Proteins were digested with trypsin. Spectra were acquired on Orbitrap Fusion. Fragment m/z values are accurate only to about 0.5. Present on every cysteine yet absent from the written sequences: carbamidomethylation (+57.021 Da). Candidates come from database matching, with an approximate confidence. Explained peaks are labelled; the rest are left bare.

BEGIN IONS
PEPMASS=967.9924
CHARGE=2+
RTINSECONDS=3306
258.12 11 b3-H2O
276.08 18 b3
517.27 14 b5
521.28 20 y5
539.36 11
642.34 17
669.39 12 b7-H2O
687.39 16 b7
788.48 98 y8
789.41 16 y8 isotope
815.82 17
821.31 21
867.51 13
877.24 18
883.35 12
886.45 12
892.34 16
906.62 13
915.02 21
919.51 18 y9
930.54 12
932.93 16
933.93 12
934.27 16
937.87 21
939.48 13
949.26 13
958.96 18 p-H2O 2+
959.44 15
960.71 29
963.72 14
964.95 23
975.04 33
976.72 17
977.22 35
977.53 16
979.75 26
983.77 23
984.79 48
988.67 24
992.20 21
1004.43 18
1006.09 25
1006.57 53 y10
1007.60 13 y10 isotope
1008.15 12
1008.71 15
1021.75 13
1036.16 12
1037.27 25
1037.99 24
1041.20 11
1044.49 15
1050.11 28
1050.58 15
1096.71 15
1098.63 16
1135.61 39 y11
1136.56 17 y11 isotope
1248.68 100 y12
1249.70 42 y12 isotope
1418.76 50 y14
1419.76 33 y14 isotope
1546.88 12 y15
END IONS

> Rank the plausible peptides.
MGSLQGILESMPGLSGMVK
Posterior probability: 99%